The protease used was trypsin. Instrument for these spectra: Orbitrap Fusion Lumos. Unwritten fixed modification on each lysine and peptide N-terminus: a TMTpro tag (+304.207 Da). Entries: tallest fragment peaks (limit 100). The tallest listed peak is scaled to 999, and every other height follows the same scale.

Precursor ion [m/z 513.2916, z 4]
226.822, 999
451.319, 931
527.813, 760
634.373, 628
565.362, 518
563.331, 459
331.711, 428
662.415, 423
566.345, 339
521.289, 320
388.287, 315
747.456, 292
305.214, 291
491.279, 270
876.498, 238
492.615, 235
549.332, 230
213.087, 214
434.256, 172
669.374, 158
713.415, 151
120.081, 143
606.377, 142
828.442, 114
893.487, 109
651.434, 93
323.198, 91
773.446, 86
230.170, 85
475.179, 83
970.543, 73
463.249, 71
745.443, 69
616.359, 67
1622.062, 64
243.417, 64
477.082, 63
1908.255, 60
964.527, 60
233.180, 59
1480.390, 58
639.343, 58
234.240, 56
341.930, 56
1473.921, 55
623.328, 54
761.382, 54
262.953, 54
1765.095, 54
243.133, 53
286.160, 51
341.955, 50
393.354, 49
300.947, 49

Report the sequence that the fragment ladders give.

Precursor at m/z 513.2916 and 4+, hence neutral mass 2049.137 Da.

We read the y series from the C-terminus, starting from water plus a proton (19.018):
y1 451.319: +432.301 = K(+304.21)
y2 566.345: +115.026 = D
y3 713.415: +147.070 = F
y4 828.442: +115.027 = D
Going from the last y ion to the whole peptide (MH+): 1221.70 = an unresolved gap

The b series goes from the N-terminus, and its starting value is a proton (1.007):
b1 434.256: +433.249 = E with the terminal +304.21
b2 491.279: +57.023 = G

The complement of y 828.442 lies 731.43 from b 491.279: an unresolved gap

So far the sequence reads EG<731.43>DFDK, with masses in place of the unread parts.

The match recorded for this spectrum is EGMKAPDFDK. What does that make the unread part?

MK[TMTpro]AP weighs 731.432, for the gap of 731.43.
The whole peptide comes to 2049.139 Da, against 2049.137 measured.

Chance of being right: 0.99
Peak identities: 451.32 (y1) | 527.81 (b4++) | 563.33 (b5++) | 566.35 (y2) | 305.21 (cleaved tag) | 491.28 (b2) | 434.26 (b1) | 669.37 (b7++) | 713.42 (y3) | 120.08 (imm F) | 828.44 (y4) | 475.18 (int PDFD) | 463.25 (y5++)